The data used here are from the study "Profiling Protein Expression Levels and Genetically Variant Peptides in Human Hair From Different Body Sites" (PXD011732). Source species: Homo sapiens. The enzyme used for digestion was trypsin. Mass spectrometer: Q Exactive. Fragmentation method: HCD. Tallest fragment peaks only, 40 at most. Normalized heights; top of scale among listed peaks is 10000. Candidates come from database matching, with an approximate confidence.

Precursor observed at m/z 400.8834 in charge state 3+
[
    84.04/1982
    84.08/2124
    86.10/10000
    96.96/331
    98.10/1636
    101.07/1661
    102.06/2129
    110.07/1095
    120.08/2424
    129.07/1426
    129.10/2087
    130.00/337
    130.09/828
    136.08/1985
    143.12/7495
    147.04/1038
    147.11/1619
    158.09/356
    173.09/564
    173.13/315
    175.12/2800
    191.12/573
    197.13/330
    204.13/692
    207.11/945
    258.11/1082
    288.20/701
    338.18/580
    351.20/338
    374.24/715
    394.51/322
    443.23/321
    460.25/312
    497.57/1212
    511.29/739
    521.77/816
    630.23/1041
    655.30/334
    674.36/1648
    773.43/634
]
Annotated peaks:
ion	m/z
E-H2O immonium	84.04
K-NH3 immonium	84.08
L/I immonium	86.10
int GA-CO	101.07
E immonium	102.06
H immonium	110.07
int GA	129.07
y1-H2O	129.10
y1-NH3	130.09
Y immonium	136.08
a1	143.12
y1	147.11
int GAE	258.11
y3	374.24
y7-NH3(2+)	443.23
y4	511.29
y5	674.36
y6	773.43
Top candidate: (+57.02)-IGAEVYHNLK
Reliability: likely, 65%
Runners-up: IGAE(+57.02)VYHNLK (long shot, 5%)